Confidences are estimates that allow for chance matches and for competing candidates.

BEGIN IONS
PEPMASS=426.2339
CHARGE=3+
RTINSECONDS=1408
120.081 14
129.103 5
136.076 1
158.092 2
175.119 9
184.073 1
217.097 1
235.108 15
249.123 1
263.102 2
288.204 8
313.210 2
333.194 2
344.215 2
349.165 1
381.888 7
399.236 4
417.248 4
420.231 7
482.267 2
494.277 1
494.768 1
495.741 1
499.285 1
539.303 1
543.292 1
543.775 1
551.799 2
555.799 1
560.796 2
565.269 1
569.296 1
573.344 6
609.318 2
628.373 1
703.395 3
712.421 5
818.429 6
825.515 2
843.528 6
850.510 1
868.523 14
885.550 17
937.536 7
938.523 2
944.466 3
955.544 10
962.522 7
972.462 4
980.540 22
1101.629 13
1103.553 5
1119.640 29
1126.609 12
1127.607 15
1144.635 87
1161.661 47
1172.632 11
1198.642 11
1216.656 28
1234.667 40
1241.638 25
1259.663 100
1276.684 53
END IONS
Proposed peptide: DFERRRELR
Conf.: confident, 99%
Mods: none
Formula: C53H89N21O16
Monoisotopic mass: 1275.6796 Da
Explained intensity: 43%
Protein: Caldesmon (CALD1, Q05682)
Location: 3-11
Species: Homo sapiens
Order taken from the database: none
Peak assignments:
| m/z | ion |
|---|---|
| 175.119 | y1+ |
| 288.204 | y2+ |
| 417.248 | y3+ |
| 573.344 | y4+ |
| 885.550 | y6+ |
| 1161.661 | y8+ |
| 263.102 | b2+ |
| 551.799 | b8++ |
| 158.092 | y1-NH3+ |
| 399.236 | y3-H2O+ |
| 712.421 | y5-NH3+ |
| 868.523 | y6-NH3+ |
| 499.285 | y7-NH3++ |
| 1144.635 | y8-NH3+ |
| 972.462 | b7-NH3+ |
| 235.108 | a2+ |
| 420.231 | precursor-H2O+++ |
| 1276.684 | precursor+ |
| 120.081 | imm. F |

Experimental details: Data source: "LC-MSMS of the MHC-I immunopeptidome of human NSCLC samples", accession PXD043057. Material from Homo sapiens was analysed. Experimental condition: material: lung tumor tissue; clinical group: non-small cell lung carcinoma; extract: MHC class I immunoprecipitation (W6/32), eluted peptides. The analysis was done without digesting the sample with a protease. Spectrometer: orbitrap.